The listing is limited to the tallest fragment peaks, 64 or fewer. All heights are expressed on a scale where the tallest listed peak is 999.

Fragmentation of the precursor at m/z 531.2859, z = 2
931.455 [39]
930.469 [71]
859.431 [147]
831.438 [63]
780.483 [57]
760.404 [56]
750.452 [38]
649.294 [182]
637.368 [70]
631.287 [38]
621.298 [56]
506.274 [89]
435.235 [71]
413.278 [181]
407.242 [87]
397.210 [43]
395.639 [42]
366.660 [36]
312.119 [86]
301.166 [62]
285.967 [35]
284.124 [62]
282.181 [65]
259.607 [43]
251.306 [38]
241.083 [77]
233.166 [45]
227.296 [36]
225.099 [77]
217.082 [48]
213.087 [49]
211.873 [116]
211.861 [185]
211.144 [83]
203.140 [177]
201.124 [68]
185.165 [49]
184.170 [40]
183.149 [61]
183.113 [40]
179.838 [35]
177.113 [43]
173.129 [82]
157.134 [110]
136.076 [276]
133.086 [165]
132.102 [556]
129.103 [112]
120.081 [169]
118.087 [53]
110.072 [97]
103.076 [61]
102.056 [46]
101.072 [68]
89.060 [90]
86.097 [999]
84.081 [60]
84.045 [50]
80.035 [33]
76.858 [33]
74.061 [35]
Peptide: [Gln->pyro-Glu]-QEALSHPLAL (confidence 0.99)
Mods: cyclisation to pyroglutamate on the N-terminus; Molecular formula: C48H76N12O15; Precursor error: +1.8 ppm; Intensity explained: 60%; Bond coverage: 6 of 9; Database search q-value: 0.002; From protein: Nuclear pore complex protein Nup160 (NUP160, Q12769); Location: 539-548; Organism: Homo sapiens; Neutral mass: 1060.557 Da
What each peak is:
Imm-L/I 86.097
y(1) 132.102
b(6) 649.294
y(4) 413.278
y(2) 203.140
b(8) 859.431
Imm-H 110.072
b(3) 312.119
int PL 211.144
int LS-CO 173.129
int SH 225.099
b(2) 241.083
b(9) 930.469
int LSHP 435.235
y(6) 637.368
int LS 201.124
Imm-Q 101.072
int PLA 282.181
a(8) 831.438
a(3) 284.124
int PL-CO 183.149
a(6) 621.298
a(1) 84.045
a(2) 213.087
Imm-E 102.056
int LS-H2O 183.113
b(6)-H2O 631.287
y(7) 750.452

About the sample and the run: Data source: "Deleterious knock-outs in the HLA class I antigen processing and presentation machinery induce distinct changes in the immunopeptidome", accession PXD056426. Species: Homo sapiens. Experimental condition: strain: HAP1; material: cultured cells; extract: HLA class I immunopeptides (W6/32 immunoprecipitation). There was no protease digestion in this experiment. Tandem mass spectra were obtained on Q Exactive HF by means of HCD fragmentation.